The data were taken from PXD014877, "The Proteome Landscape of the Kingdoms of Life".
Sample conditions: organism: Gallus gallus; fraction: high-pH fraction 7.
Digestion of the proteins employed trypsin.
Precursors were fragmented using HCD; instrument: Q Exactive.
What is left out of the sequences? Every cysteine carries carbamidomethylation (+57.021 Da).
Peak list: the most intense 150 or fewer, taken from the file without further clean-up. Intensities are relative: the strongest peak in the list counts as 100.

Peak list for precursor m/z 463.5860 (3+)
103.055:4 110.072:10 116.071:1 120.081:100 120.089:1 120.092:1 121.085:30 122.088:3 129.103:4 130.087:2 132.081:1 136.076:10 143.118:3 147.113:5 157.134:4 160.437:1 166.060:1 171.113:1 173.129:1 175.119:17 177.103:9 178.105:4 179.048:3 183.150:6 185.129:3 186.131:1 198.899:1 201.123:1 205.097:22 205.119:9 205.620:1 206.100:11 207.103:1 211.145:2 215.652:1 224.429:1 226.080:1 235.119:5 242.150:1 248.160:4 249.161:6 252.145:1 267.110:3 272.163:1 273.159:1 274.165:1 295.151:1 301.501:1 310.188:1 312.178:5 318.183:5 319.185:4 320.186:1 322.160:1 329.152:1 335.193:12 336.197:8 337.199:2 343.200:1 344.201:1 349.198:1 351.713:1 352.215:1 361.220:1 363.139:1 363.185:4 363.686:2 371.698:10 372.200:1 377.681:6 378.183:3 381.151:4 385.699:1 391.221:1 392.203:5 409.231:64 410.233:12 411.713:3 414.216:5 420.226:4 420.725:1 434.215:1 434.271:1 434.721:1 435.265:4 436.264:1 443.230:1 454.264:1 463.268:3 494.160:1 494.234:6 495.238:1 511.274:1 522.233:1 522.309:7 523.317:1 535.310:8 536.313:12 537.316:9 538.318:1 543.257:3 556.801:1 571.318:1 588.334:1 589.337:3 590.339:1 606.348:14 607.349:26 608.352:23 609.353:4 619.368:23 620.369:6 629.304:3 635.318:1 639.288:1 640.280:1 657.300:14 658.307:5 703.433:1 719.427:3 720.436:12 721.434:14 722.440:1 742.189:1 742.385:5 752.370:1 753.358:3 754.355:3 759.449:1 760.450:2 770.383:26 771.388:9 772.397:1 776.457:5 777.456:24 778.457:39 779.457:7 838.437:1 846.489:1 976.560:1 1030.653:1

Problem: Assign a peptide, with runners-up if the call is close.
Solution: YLHENLPLPHR, probability 0.99

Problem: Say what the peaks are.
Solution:
immonium H: 110.072
immonium Y: 136.076
y1+: 175.119
y3++: 205.119
y3++ isotope: 205.620
a2+: 249.161
y2-NH3+: 295.151
y5++: 310.188
y2+: 312.178
b5++: 329.152
internal-HEN-H2O: 363.139
internal-HEN: 381.151
b6++: 385.699
y3-H2O+: 391.221
y3-NH3+: 392.203
y3+: 409.231
y3+ isotope: 410.233
b3+: 414.216
internal-LHEN: 494.234
internal-LHEN isotope: 495.238
b4+: 543.257
y9++: 556.801
y5+: 619.368
y5+ isotope: 620.369
a5+: 629.304
b5-H2O+: 639.288
b5+: 657.300
b5+ isotope: 658.307
a6+: 742.385
b6-H2O+: 752.370
b6-NH3+: 753.358
b6+: 770.383
b6+ isotope: 771.388
b6+ 2nd isotope: 772.397
y7+: 846.489
Looks chimeric with: FGLATVSTK, charge 2, m/z 462.26; its peaks: y1+ 147.113, b2+ 205.097, y2+ 248.160, b3+ 318.183, y3+ 335.193, y5+ 535.310, b6+ 589.337, y6+ 606.348, y7+ 719.427, y8+ 776.457